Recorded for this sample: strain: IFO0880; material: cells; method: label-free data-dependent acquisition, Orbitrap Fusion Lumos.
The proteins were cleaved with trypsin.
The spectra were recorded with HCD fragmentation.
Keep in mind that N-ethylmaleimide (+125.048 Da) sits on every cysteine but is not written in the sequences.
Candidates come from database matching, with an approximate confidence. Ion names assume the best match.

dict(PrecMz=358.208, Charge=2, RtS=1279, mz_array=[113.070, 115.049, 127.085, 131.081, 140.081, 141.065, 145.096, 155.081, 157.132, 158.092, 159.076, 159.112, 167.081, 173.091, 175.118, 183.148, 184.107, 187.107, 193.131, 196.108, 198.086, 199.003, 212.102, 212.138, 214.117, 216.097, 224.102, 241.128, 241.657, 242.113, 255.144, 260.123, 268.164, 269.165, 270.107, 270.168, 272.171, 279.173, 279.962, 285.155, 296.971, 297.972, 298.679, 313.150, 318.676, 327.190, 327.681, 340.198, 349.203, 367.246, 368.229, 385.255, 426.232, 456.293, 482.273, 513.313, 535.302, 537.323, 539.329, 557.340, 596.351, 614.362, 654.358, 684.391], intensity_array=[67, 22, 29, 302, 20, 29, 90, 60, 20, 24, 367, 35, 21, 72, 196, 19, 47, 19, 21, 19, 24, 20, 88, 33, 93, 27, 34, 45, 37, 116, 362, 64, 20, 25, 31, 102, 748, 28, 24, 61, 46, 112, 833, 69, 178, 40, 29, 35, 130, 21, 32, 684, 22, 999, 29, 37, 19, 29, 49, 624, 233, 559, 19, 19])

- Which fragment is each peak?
  - a2+, 131.081
- b2-H2O+, 141.065
- int TA-CO, 145.096
- int TA-H2O, 155.081
- y1-NH3+, 158.092
- b2+, 159.076
- int TA, 173.091
- y1+, 175.118
- b3-H2O+, 242.113
- y2-NH3+, 255.144
- b3+, 260.123
- y5-H2O++, 270.168
- y2+, 272.171
- y5++, 279.173
- y6-H2O++, 298.679
- b4-H2O+, 313.150
- p-H2O++, 349.203
- y3-H2O+, 367.246
- y3-NH3+, 368.229
- y3+, 385.255
- b5-H2O+, 426.232
- y4+, 456.293
- y5-H2O+, 539.329
- y5+, 557.340
- y6-H2O+, 596.351
- y6+, 614.362

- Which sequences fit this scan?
  TGTALPR [confident, 99%]